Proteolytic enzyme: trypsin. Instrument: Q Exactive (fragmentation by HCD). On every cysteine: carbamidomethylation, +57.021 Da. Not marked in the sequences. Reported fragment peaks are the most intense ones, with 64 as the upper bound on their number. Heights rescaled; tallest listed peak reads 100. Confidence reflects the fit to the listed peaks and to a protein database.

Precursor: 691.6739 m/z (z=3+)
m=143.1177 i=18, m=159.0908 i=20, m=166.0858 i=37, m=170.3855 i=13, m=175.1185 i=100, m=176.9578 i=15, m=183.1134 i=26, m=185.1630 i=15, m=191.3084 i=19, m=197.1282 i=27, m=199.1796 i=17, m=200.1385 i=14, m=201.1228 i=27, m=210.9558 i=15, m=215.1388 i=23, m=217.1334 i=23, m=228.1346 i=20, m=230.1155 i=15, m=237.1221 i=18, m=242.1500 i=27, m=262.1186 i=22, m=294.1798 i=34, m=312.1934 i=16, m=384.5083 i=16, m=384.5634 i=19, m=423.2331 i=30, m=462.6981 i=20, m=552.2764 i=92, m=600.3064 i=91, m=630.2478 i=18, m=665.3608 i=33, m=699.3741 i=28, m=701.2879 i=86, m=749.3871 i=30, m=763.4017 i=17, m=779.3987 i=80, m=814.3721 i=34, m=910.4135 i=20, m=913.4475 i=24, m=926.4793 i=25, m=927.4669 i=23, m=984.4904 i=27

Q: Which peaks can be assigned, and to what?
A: 175.12 = y1, 423.23 = y3, 552.28 = y4, 665.36 = y5, 779.40 = y6, 926.48 = y7, 630.25 = b5, 701.29 = b6, 814.37 = b7, 913.45 = b8, 984.49 = b9, 200.14 = internal NI-CO, 228.13 = internal NI, 262.12 = internal FN

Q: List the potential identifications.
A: N(+0.98)DYVHALVAYFNIEFTR
P(correct): 98%
Not ruled out: none close

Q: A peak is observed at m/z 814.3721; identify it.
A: Ion b7 is the peak at m/z 814.3721: the first 7 residues (NDYVHAL), charge 1+.

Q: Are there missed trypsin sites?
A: No, none.